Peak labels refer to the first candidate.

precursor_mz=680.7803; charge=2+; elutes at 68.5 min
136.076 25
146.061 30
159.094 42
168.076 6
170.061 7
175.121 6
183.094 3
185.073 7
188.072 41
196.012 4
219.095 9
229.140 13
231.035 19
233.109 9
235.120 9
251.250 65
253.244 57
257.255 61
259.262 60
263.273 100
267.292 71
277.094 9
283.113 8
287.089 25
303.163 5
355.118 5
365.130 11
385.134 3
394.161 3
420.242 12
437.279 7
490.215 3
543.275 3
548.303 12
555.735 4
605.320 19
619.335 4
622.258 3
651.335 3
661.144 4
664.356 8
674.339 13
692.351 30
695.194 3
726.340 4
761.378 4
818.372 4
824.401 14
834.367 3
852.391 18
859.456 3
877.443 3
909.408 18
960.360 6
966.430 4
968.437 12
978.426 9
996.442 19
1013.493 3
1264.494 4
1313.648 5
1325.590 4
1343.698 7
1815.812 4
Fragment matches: 365.130 = y2; 420.242 = b1; 548.303 = b2; 605.320 = b3; 692.351 = b4; 852.391 = b5; 909.408 = b6; 996.442 = b7; 674.339 = b4-H2O; 834.367 = b5-H2O; 978.426 = b7-H2O; 664.356 = a4; 159.094 = imm W
Proposed sequence: [TMTpro]-DQGSC[Carbamidomethyl]GSC[Carbamidomethyl]W
Confidence: 0.99
Other possibilities: none
Molecular formula: C48[13C]7H82N14[15N]2O20S2 | Calculated mass: 1359.5508 Da | Precursor error: -3.5 ppm | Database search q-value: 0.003 | Organism: Cricetulus griseus | Termini: one end was not made by the enzyme | Order taken from the database: C8-W9

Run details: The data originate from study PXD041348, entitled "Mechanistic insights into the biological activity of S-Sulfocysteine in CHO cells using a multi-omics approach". Species sampled: Cricetulus griseus. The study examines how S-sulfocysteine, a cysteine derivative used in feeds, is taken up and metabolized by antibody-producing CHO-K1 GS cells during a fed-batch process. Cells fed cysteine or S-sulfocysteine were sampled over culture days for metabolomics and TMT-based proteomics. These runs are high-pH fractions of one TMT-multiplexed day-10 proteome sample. Sample details: run type: fraction series; strain: CHO-K1 GS; material: cells; extract: tryptic peptides, high pH reversed-phase fraction; fraction: fraction 1. Digestion of the proteins employed trypsin. The data come from timsTOF Pro.